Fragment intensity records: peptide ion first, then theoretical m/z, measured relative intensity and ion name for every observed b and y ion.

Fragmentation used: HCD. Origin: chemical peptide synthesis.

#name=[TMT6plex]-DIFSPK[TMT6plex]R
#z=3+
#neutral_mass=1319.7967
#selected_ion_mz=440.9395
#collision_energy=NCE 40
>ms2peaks
pk 175.119 639 (y1)
pk 315.218 100 (y3++)
pk 345.197 999 (b1)
pk 358.734 60 (y4++)
pk 432.269 120 (y5++)
pk 458.281 709 (b2)
pk 488.811 629 (y6++)
pk 573.850 170 (b6++)
pk 605.350 280 (b3)
pk 629.430 50 (y3)
pk 692.382 150 (b4)
pk 716.462 50 (y4)
pk 863.530 40 (y5)
//

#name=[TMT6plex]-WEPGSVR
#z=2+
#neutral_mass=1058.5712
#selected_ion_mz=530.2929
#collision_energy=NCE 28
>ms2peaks
pk 175.119 470 (y1)
pk 274.187 30 (y2)
pk 416.250 140 (b1)
pk 515.294 999 (y5)
pk 545.292 959 (b2)
pk 644.336 160 (y6)
pk 699.366 70 (b4)
pk 786.398 190 (b5)
pk 885.467 170 (b6)
//

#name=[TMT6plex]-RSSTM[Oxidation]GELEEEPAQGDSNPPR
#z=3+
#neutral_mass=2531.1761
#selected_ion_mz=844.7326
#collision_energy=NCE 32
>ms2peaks
pk 175.119 30 (y1)
pk 272.172 30 (y2)
pk 369.224 240 (y3)
pk 386.271 20 (b1)
pk 404.713 20 (b5++)
pk 435.707 30 (y8++)
pk 483.267 30 (y4)
pk 497.745 210 (b7++)
pk 519.752 470 (y10++)
pk 554.287 120 (b8++)
pk 570.299 280 (y5)
pk 584.273 20 (y11++)
pk 618.808 270 (b9++)
pk 683.330 380 (b10++)
pk 685.326 60 (y6)
pk 742.348 350 (y7)
pk 747.851 789 (b11++)
pk 796.377 90 (b12++)
pk 808.418 20 (b5)
pk 831.896 100 (b13++)
pk 870.406 230 (y8)
pk 895.925 110 (b14++)
pk 924.436 30 (b15++)
pk 941.444 190 (y9)
pk 981.949 100 (b16++)
pk 994.482 50 (b7)
pk 1025.465 10 (b17++)
pk 1038.496 999 (y10)
pk 1073.963 20 (y20++)
pk 1082.487 90 (b18++)
pk 1107.567 30 (b8)
pk 1167.539 150 (y11)
pk 1236.609 40 (b9)
pk 1296.582 120 (y12)
pk 1365.652 50 (b10)
pk 1425.624 80 (y13)
pk 1494.694 120 (b11)
pk 1538.708 30 (y14)
//

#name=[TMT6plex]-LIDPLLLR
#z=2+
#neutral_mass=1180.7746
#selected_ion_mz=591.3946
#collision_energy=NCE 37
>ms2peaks
pk 175.119 180 (y1)
pk 288.203 20 (y2)
pk 343.254 120 (b1)
pk 401.287 10 (y3)
pk 456.338 70 (b2)
pk 571.365 719 (b3)
pk 611.424 999 (y5)
pk 668.418 50 (b4)
pk 726.451 20 (y6)
pk 781.502 140 (b5)
pk 839.535 40 (y7)
pk 894.586 80 (b6)
pk 1007.670 30 (b7)
//

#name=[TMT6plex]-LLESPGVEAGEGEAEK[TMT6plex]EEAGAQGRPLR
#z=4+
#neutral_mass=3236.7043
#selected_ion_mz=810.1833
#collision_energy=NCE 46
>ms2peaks
pk 175.119 340 (y1)
pk 288.203 20 (y2)
pk 343.254 749 (b1)
pk 385.256 250 (y3)
pk 427.751 20 (y8++)
pk 456.338 549 (b2)
pk 463.270 50 (y9++)
pk 514.297 10 (y12+++)
pk 580.990 10 (y14+++)
pk 585.381 999 (b3)
pk 598.378 20 (y5)
pk 643.011 10 (y16+++)
pk 672.413 879 (b4)
pk 726.437 10 (y6)
pk 770.941 30 (y12++)
pk 797.474 20 (y7)
pk 826.487 789 (b6)
pk 854.495 30 (y8)
pk 870.981 20 (y14++)
pk 925.533 130 (y9)
pk 964.013 30 (y16++)
pk 1028.535 30 (y17++)
pk 1054.598 60 (b8)
pk 1057.045 20 (y18++)
pk 1092.575 20 (b17++)
pk 1157.097 20 (b18++)
pk 1183.618 30 (y11)
pk 1368.721 10 (b12)
//

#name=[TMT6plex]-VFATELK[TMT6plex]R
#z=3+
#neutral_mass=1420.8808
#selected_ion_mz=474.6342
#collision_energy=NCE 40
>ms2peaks
pk 175.119 999 (y1)
pk 323.234 140 (y3++)
pk 329.239 190 (b1)
pk 438.279 20 (y5++)
pk 473.798 30 (y6++)
pk 476.307 220 (b2)
pk 547.344 320 (b3)
pk 624.392 100 (b7++)
pk 648.392 130 (b4)
pk 777.434 110 (b5)
pk 890.518 20 (b6)
pk 946.588 30 (y6)
pk 1093.657 30 (y7)
//

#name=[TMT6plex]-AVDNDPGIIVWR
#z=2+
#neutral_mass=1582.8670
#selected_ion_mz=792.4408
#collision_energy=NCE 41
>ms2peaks
pk 175.119 220 (y1)
pk 301.207 240 (b1)
pk 361.198 60 (y2)
pk 400.276 80 (b2)
pk 460.267 40 (y3)
pk 515.303 210 (b3)
pk 573.351 30 (y4)
pk 629.346 70 (b4)
pk 744.373 390 (b5)
pk 840.509 999 (y7)
pk 898.447 210 (b7)
pk 1011.531 100 (b8)
pk 1069.579 40 (y9)
pk 1124.615 30 (b9)
pk 1184.606 10 (y10)
//

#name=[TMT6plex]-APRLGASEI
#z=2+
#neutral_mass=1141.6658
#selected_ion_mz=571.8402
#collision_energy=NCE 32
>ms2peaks
pk 132.102 110 (y1)
pk 261.145 60 (y2)
pk 301.207 549 (b1)
pk 334.226 50 (b4++)
pk 348.177 60 (y3)
pk 362.737 60 (b5++)
pk 398.260 70 (b2)
pk 441.772 120 (b7++)
pk 506.293 999 (b8++)
pk 589.319 40 (y6)
pk 795.504 20 (b6)
pk 842.473 350 (y8)
pk 882.536 30 (b7)
pk 1011.578 20 (b8)
//

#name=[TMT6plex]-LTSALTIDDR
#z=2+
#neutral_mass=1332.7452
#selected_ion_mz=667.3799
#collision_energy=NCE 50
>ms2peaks
pk 175.119 999 (y1)
pk 290.146 709 (y2)
pk 343.254 200 (b1)
pk 405.173 30 (y3)
pk 444.302 90 (b2)
pk 531.334 170 (b3)
pk 602.371 180 (b4)
pk 715.455 50 (b5)
pk 816.503 10 (b6)
//

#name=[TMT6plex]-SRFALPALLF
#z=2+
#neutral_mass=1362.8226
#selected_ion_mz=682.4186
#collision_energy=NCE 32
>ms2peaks
pk 166.086 40 (y1)
pk 279.170 110 (y2)
pk 402.750 50 (b5++)
pk 451.276 70 (b6++)
pk 473.303 30 (b2)
pk 486.795 400 (b7++)
pk 543.337 999 (b8++)
pk 560.344 30 (y5)
pk 599.879 619 (b9++)
pk 691.409 20 (b4)
pk 804.493 90 (b5)
pk 972.583 140 (b7)
pk 1085.667 230 (b8)
pk 1198.751 20 (b9)
//

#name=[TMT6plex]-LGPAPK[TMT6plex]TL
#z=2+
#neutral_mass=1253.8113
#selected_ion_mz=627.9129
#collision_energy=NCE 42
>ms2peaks
pk 132.102 10 (y1)
pk 233.150 30 (y2)
pk 343.254 500 (b1)
pk 400.276 490 (b2)
pk 497.328 70 (b3)
pk 511.842 80 (b6++)
pk 562.366 60 (b7++)
pk 568.366 370 (b4)
pk 590.407 60 (y3)
pk 687.460 999 (y4)
pk 758.497 90 (y5)
pk 855.550 180 (y6)
pk 912.572 410 (y7)
//

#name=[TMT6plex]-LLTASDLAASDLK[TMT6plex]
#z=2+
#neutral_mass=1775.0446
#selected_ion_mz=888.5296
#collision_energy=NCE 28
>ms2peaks
pk 343.254 480 (b1)
pk 376.276 320 (y1)
pk 456.338 450 (b2)
pk 489.360 999 (y2)
pk 557.386 270 (b3)
pk 604.387 110 (y3)
pk 628.423 250 (b4)
pk 691.419 190 (y4)
pk 715.455 130 (b5)
pk 762.456 250 (y5)
pk 830.482 529 (b6)
pk 833.493 230 (y6)
pk 943.566 210 (b7)
pk 946.577 390 (y7)
pk 1014.603 200 (b8)
pk 1061.604 90 (y8)
pk 1085.640 130 (b9)
pk 1148.636 160 (y9)
pk 1172.672 40 (b10)
pk 1219.673 140 (y10)
pk 1287.699 400 (b11)
pk 1320.721 220 (y11)
pk 1400.783 50 (b12)
pk 1433.805 160 (y12)
//

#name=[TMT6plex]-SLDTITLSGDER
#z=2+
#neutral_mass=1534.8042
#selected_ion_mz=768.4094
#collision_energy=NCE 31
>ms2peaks
pk 175.119 170 (y1)
pk 304.162 999 (y2)
pk 317.202 80 (b1)
pk 430.286 50 (b2)
pk 545.313 330 (b3)
pk 563.242 30 (y5)
pk 646.361 100 (b4)
pk 676.326 30 (y6)
pk 777.374 70 (y7)
pk 860.493 110 (b6)
pk 890.458 40 (y8)
pk 973.577 80 (b7)
pk 991.505 240 (y9)
pk 1060.609 50 (b8)
pk 1106.532 60 (y10)
pk 1219.616 60 (y11)
pk 1232.657 509 (b10)
pk 1361.700 70 (b11)
//

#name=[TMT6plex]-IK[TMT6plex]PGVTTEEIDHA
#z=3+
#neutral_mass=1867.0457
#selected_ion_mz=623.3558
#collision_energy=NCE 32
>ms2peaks
pk 227.114 410 (y2)
pk 228.116 40 (y4++)
pk 342.141 120 (y3)
pk 343.254 60 (b1)
pk 350.760 170 (b2++)
pk 427.797 30 (b4++)
pk 455.225 30 (y4)
pk 477.331 70 (b5++)
pk 527.855 90 (b6++)
pk 578.379 110 (b7++)
pk 642.900 290 (b8++)
pk 700.512 50 (b2)
pk 707.421 619 (b9++)
pk 763.407 50 (y12++)
pk 763.963 120 (b10++)
pk 821.477 999 (b11++)
pk 1168.548 30 (y11)
//